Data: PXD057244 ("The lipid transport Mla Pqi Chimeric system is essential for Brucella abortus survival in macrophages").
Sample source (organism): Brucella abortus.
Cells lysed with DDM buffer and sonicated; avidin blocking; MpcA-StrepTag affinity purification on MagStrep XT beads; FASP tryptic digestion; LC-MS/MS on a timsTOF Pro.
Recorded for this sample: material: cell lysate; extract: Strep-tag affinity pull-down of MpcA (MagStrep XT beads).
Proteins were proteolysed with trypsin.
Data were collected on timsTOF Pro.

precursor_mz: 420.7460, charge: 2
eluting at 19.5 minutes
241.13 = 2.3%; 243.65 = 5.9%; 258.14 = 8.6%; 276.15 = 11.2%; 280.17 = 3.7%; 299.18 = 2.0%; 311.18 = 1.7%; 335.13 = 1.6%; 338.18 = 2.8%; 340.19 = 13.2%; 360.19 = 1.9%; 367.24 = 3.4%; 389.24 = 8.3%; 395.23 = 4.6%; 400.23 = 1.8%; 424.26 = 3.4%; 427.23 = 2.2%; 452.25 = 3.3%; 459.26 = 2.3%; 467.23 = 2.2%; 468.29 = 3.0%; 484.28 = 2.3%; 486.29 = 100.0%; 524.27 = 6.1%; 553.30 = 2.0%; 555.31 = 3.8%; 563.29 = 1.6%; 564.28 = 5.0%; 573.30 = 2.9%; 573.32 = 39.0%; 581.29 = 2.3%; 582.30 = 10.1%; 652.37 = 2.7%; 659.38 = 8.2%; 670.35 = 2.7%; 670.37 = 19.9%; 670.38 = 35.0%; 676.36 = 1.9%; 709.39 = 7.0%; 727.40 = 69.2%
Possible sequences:
1. LGPSPLEK (0.99)
Modified residues: none | Molecular formula: C38H65N9O12 | Calculated mass: 839.4753 Da | Error: +2.6 ppm | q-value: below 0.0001 | Protein's organism: Brucella abortus | Residues the ladder does not order: E7-K8
Annotation:
486.29: y4
727.40: y7
573.32: y5
670.38: y6
340.19: internal PLE
276.15: y2
258.14: y2-H2O
389.24: y3
709.39: y7-H2O
524.27: internal PSPLE
243.65: y4++
395.23: internal PSPL
452.25: b5
468.29: y4-H2O
652.37: y6-H2O
676.36: b7-H2O